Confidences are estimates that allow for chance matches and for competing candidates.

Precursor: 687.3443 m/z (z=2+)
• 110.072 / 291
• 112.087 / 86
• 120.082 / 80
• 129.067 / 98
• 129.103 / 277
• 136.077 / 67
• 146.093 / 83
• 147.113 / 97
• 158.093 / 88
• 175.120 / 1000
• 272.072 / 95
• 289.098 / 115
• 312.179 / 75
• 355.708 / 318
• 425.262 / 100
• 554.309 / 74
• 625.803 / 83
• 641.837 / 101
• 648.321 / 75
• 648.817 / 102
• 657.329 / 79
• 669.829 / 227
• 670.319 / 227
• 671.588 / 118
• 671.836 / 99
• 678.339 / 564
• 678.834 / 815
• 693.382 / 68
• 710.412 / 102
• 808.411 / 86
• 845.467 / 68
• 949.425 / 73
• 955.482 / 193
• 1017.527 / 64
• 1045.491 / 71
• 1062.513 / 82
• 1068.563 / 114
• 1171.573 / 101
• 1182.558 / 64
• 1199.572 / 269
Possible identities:
- QC[Carbamidomethyl]IFDRELHR (confident)
Mods: carbamidomethylation on C2
Theoretical neutral mass: 1372.6670 Da
Mass error: +5.1 ppm
Matched intensity: 72%
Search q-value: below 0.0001
Protein match: Laminin subunit gamma-2 (LAMC2, Q13753)
Protein's organism: Homo sapiens
Order taken from the database: Q1-C2, I3-D5
Fragment annotation: immonium H (110.072) | immonium R-NH3 (112.087) | immonium F (120.082) | y1-NH3 (158.093) | y1 (175.120) | b2-NH3 (272.072) | b2 (289.098) | y2 (312.179) | y5^2+ (355.708) | y3 (425.262) | y4 (554.309) | precursor-H2O^2+ (678.339) | precursor-NH3^2+ (678.834) | y5-NH3 (693.382) | y5 (710.412) | y6-NH3 (808.411) | b7 (949.425) | y7-NH3 (955.482) | b8-NH3 (1045.491) | b8 (1062.513) | y8-NH3 (1068.563) | a9 (1171.573) | b9 (1199.572)

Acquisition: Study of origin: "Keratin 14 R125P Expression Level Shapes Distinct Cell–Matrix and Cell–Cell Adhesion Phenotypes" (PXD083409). The specimen is from Homo sapiens. Sample details: material: integrin adhesion complexes from keratinocytes; time: 72 h culture; extract: DTBP-crosslinked integrin adhesion complex isolation, in-gel trypsin digestion. The protein sample was treated with trypsin for digestion. Instrument | Q Exactive HF.